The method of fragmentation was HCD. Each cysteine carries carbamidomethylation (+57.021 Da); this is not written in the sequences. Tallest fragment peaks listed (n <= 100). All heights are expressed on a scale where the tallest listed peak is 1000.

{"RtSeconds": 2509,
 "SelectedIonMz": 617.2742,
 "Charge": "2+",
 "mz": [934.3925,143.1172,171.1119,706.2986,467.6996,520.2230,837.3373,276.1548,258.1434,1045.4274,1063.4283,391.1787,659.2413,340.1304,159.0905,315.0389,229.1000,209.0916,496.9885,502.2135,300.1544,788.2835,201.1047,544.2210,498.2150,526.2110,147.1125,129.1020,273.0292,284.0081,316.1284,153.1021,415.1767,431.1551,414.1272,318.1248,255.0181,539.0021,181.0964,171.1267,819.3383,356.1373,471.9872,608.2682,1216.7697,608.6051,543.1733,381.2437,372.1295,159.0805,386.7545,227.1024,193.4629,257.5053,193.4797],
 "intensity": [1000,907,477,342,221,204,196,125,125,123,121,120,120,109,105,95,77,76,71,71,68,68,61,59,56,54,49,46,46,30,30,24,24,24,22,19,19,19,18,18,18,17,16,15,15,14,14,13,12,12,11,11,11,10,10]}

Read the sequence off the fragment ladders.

Charge 2+ and m/z 617.2742 put the neutral mass of the precursor at 1232.534 Da.

y series | from C-terminus | start H2O + H+ (19.018):
y1 147.1125: +128.0947 = K
y2 276.1548: +129.0423 = E
y3 391.1787: +115.0239 = D
y4 520.2230: +129.0443 = E
y5 706.2986: +186.0756 = W
y6 837.3373: +131.0387 = M
y7 934.3925: +97.0552 = P
y8 1063.4283: +129.0358 = E
Spacing between the final y ion and MH+: 170.11 = a gap that fits A + V, or G + L/I (order open)

b ladder as read from the N-terminus, with a proton (1.007) as the base:
b2 171.1119: +170.1046 = a gap that fits A + V, or G + L/I (order open)
b3 300.1544: +129.0425 = E

Result: <170.1046>EPMWEDEK, incomplete where a mass is shown.

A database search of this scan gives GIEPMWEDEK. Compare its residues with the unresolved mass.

GI weighs 170.106, for the gap of 170.1046.
Peptide mass: 1232.538 Da (calculated).

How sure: very high
What each peak is: {"y1": 147.1125, "y2": 276.1548, "y3": 391.1787, "y4": 520.2230, "y5": 706.2986, "y6": 837.3373, "y7": 934.3925, "y7++": 467.6996, "y8": 1063.4283, "b2": 171.1119, "b3": 300.1544, "y1-H2O": 129.1020, "y2-H2O": 258.1434, "y4-H2O": 502.2135, "y6-H2O": 819.3383, "y8-H2O": 1045.4274, "b2-H2O": 153.1021, "a2": 143.1172, "prec-H2O++": 608.2682, "int(PM-CO)": 201.1047, "int(EP-H2O)": 209.0916, "int(EP)": 227.1024, "int(PM)": 229.1000, "int(WE)": 316.1284, "int(MW)": 318.1248, "int(PMW)": 415.1767, "int(WED)": 431.1551, "int(EPMW)": 544.2210, "int(PMWED)": 659.2413, "int(PMWEDE)": 788.2835, "imm(W)": 159.0905}